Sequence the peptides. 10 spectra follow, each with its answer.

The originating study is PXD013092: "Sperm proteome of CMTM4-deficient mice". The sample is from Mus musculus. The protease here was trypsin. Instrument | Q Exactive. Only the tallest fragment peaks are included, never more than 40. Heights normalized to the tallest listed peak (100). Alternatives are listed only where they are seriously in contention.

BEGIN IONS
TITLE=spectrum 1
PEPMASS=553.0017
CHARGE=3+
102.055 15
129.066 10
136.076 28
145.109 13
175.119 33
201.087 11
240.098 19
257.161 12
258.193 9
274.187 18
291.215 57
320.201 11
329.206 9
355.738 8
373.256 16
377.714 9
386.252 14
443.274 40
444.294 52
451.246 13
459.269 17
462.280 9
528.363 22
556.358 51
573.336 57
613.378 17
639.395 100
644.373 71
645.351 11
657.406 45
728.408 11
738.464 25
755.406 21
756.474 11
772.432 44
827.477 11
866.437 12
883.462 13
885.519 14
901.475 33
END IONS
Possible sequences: {"[iTRAQ4plex]-QASPSIVIALAGNK[iTRAQ4plex]": "probable"}
Matched peaks: 291.215: y1+, 462.280: y3+, 657.406: y12++, 728.408: b6+, 827.477: b7+, 274.187: y1-NH3+, 556.358: y10-H2O++, 145.109: tag ion

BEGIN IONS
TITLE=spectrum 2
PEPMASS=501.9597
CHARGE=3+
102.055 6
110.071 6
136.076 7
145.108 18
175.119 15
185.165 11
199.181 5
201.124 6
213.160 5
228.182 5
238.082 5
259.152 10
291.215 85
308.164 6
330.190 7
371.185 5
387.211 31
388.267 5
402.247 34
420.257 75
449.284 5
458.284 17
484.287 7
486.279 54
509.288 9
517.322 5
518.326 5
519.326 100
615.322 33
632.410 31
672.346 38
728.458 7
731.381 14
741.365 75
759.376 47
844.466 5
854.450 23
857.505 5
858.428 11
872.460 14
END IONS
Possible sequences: {"[iTRAQ4plex]-NAGVEGSLIVEK[iTRAQ4plex]": "secure"}
Matched peaks: 291.215: y1+, 420.257: y2+, 519.326: y3+, 632.410: y4+, 259.152: b1+, 330.190: b2+, 387.211: b3+, 486.279: b4+, 615.322: b5+, 672.346: b6+, 759.376: b7+, 872.460: b8+, 402.247: y2-H2O+, 741.365: b7-H2O+, 854.450: b8-H2O+, 458.284: a4+, 731.381: a7+, 844.466: a8+, 185.165: IV-CO internal, 201.124: SL internal, 213.160: IV internal, 102.055: immonium E, 145.108: tag ion

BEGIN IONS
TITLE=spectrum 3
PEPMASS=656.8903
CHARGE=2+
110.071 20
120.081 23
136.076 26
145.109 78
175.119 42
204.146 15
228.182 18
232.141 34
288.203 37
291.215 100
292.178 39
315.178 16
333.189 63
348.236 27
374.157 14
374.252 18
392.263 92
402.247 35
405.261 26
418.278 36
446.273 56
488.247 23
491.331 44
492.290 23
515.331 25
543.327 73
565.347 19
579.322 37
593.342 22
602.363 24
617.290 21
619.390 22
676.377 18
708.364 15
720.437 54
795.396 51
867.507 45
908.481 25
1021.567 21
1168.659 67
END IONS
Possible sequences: {"[iTRAQ4plex]-STLFTQVTK[iTRAQ4plex]": "secure"}
Matched peaks: 291.215: y1+, 392.263: y2+, 491.331: y3+, 619.390: y4+, 720.437: y5+, 867.507: y6+, 232.141: b1+, 333.189: b2+, 446.273: b3+, 593.342: b4+, 374.252: y2-H2O+, 602.363: y4-NH3+, 315.178: b2-H2O+, 676.377: b5-H2O+, 204.146: a1+, 418.278: a3+, 565.347: a4+, 120.081: immonium F, 145.109: tag ion

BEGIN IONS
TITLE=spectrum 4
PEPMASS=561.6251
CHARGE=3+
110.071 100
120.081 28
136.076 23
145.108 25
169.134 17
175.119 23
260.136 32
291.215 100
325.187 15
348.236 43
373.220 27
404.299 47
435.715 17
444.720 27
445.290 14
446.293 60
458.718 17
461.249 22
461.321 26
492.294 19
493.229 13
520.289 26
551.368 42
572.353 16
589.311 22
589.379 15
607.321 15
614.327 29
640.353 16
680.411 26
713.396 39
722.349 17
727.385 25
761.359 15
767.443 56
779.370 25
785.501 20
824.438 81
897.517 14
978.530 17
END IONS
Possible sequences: {"[iTRAQ4plex]-DLFSDGHSEFLK[iTRAQ4plex]": "secure"}
Matched peaks: 291.215: y1+, 404.299: y2+, 551.368: y3+, 680.411: y4+, 767.443: y5+, 260.136: b1+, 373.220: b2+, 520.289: b3+, 607.321: b4+, 722.349: b5+, 779.370: b6+, 458.718: b7++, 589.311: b4-H2O+, 761.359: b6-H2O+, 493.229: b8-H2O++, 492.294: a3+, 110.071: immonium H, 120.081: immonium F, 145.108: tag ion

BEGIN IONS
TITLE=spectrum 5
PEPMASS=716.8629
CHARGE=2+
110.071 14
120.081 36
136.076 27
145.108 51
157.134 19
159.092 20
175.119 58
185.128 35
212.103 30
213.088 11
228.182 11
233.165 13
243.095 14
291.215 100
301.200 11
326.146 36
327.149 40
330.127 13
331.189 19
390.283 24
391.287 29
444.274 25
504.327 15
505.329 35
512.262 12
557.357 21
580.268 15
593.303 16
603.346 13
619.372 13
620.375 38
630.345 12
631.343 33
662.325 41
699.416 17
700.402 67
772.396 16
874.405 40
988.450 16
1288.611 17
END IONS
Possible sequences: {"[iTRAQ4plex]-FC[Carbamidomethyl]QFLPSFSR": "probable"}
Matched peaks: 175.119: y1+, 593.303: y5+, 580.268: b3+, 120.081: immonium F, 145.108: tag ion

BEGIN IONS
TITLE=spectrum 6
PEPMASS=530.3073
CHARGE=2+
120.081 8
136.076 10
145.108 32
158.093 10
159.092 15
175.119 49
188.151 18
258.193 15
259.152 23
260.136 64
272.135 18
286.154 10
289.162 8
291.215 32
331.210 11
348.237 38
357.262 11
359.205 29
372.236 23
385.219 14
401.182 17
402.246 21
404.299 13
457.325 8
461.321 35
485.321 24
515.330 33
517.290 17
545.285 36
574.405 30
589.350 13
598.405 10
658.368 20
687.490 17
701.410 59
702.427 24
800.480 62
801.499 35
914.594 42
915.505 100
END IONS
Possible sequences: {"[iTRAQ4plex]-DVWILNR": "secure"}
Matched peaks: 175.119: y1+, 289.162: y2+, 402.246: y3+, 515.330: y4+, 701.410: y5+, 800.480: y6+, 260.136: b1+, 359.205: b2+, 545.285: b3+, 658.368: b4+, 158.093: y1-NH3+, 272.135: y2-NH3+, 385.219: y3-NH3+, 331.210: a2+, 517.290: a3+, 286.154: VW internal, 159.092: immonium W, 145.108: tag ion

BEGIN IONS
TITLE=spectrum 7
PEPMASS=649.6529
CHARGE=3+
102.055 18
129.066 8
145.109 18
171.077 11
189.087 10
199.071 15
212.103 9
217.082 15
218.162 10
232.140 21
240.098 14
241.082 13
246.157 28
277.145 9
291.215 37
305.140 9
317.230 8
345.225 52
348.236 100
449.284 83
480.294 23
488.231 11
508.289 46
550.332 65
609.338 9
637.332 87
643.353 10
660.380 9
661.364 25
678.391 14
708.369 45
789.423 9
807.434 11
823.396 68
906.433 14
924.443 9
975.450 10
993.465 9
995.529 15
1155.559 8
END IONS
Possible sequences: {"[iTRAQ4plex]-TVYEADTSEEQTTGK[iTRAQ4plex]": "secure"}
Matched peaks: 291.215: y1+, 348.236: y2+, 449.284: y3+, 550.332: y4+, 678.391: y5+, 807.434: y6+, 246.157: b1+, 345.225: b2+, 508.289: b3+, 637.332: b4+, 708.369: b5+, 823.396: b6+, 924.443: b7+, 660.380: y5-H2O+, 661.364: y5-NH3+, 789.423: y6-H2O+, 906.433: b7-H2O+, 993.465: b8-H2O+, 218.162: a1+, 317.230: a2+, 480.294: a3+, 609.338: a4+, 171.077: TS-H2O internal, 189.087: TS internal, 199.071: DT-H2O internal, 217.082: DT internal, 102.055: immonium E, 145.109: tag ion

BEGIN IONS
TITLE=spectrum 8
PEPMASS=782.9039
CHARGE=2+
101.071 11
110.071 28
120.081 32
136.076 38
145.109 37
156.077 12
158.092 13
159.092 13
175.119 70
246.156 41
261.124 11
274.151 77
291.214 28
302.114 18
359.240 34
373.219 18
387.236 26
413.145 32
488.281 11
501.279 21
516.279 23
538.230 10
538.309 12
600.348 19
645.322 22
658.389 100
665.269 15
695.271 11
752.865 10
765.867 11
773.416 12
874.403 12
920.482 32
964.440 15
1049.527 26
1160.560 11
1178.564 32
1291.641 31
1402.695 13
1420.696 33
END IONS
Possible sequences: {"[iTRAQ4plex]-EIEEFDGLEALR": "secure"}
Matched peaks: 175.119: y1+, 359.240: y3+, 488.281: y4+, 658.389: y6+, 773.416: y7+, 920.482: y8+, 1049.527: y9+, 1178.564: y10+, 274.151: b1+, 387.236: b2+, 516.279: b3+, 645.322: b4+, 964.440: b7+, 158.092: y1-NH3+, 1160.560: y10-H2O+, 246.156: a1+, 120.081: immonium F, 145.109: tag ion

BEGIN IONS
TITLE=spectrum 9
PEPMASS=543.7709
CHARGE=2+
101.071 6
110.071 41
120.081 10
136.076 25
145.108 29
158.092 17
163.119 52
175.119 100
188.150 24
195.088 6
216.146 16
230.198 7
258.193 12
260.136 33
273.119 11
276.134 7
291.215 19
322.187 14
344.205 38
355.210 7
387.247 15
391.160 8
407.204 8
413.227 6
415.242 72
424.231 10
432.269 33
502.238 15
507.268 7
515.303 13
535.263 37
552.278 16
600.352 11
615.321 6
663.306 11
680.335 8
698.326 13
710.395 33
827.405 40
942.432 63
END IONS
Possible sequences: {"[iTRAQ4plex]-DFQYVDR": "secure"}
Matched peaks: 175.119: y1+, 552.278: y4+, 680.335: y5+, 827.405: y6+, 260.136: b1+, 407.204: b2+, 535.263: b3+, 698.326: b4+, 158.092: y1-NH3+, 273.119: y2-NH3+, 663.306: y5-NH3+, 507.268: a3+, 101.071: immonium Q, 120.081: immonium F, 136.076: immonium Y, 145.108: tag ion

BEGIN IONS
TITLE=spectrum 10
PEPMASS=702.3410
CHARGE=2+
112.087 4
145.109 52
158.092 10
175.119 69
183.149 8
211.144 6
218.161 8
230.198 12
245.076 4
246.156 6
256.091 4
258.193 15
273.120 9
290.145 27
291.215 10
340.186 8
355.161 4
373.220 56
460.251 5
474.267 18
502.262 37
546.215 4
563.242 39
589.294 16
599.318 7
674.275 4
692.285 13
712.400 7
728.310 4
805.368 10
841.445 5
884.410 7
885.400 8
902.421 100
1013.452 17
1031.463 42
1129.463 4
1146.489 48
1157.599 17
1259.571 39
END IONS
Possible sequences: {"[iTRAQ4plex]-IDEPLEGSEDR": "secure"}
Matched peaks: 175.119: y1+, 290.145: y2+, 563.242: y5+, 692.285: y6+, 805.368: y7+, 902.421: y8+, 1031.463: y9+, 1146.489: y10+, 258.193: b1+, 373.220: b2+, 502.262: b3+, 599.318: b4+, 712.400: b5+, 841.445: b6+, 158.092: y1-NH3+, 273.120: y2-NH3+, 546.215: y5-NH3+, 674.275: y6-H2O+, 884.410: y8-H2O+, 885.400: y8-NH3+, 1013.452: y9-H2O+, 1129.463: y10-NH3+, 230.198: a1+, 474.267: a3+, 183.149: PL-CO internal, 211.144: PL internal, 245.076: DE internal, 340.186: EPL internal, 112.087: immonium R-NH3, 145.109: tag ion